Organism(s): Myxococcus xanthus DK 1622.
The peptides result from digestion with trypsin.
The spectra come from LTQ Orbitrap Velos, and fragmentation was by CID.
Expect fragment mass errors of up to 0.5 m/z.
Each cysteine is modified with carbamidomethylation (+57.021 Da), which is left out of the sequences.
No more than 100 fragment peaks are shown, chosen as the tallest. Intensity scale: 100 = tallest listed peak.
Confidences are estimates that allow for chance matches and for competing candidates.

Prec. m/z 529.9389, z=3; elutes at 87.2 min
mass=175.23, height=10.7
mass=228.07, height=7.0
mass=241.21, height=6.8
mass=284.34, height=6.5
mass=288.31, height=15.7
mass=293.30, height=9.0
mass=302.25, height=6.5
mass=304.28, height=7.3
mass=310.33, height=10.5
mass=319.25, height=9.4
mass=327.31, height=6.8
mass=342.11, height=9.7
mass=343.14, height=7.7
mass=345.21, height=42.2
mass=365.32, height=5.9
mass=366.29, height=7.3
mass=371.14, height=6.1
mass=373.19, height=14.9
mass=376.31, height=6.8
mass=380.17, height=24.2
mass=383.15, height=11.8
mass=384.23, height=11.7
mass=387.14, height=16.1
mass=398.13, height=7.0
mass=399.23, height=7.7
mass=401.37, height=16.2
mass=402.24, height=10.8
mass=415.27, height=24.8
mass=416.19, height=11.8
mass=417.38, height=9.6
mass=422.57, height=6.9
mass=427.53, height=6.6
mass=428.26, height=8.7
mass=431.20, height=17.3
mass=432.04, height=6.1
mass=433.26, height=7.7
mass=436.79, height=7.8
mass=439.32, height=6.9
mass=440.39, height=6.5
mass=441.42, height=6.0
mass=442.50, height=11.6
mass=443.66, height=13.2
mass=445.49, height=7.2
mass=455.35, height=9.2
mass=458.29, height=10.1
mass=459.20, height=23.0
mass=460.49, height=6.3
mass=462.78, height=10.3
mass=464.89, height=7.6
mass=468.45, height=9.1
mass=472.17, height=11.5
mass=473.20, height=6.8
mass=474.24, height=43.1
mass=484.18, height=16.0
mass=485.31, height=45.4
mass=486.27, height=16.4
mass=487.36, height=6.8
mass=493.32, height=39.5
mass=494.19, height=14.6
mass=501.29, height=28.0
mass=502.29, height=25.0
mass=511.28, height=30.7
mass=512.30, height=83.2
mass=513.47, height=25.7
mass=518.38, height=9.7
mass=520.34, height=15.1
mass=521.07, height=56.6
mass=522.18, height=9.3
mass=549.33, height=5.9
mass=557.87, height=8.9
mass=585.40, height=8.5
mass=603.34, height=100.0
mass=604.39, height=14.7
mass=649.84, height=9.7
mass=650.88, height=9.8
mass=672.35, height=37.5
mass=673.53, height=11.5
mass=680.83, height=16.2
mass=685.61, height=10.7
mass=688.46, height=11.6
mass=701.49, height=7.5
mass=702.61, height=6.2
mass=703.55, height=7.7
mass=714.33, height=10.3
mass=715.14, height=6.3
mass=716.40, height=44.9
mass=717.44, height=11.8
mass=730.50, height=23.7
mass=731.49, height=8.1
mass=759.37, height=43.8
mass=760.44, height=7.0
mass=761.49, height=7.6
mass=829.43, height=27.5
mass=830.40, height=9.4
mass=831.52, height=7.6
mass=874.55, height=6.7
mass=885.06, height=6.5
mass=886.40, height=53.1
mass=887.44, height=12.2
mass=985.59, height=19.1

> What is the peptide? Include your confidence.
INPFDEIGVEEGLR (very strong, 99%)

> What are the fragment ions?
* 175.23 = y1
* 228.07 = b2
* 288.31 = y2
* 302.25 = y5^2
* 327.31 = y3-H2O
* 345.21 = y3
* 380.17 = y7^2
* 415.27 = b7^2
* 436.79 = y8^2
* 443.66 = b8^2
* 472.17 = b4
* 474.24 = y4
* 493.32 = b9^2
* 501.29 = y9^2
* 557.87 = b10^2
* 603.34 = y5
* 604.39 = y5 isotope
* 650.88 = b12^2
* 680.83 = y12^2
* 716.40 = b6
* 717.44 = b6 isotope
* 759.37 = y7
* 760.44 = y7 isotope
* 829.43 = b7
* 830.40 = b7 isotope
* 886.40 = b8
* 887.44 = b8 isotope
* 985.59 = b9

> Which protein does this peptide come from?
Electron transfer flavoprotein subunit beta (etfB, Q1CZW6), residues 35 to 48.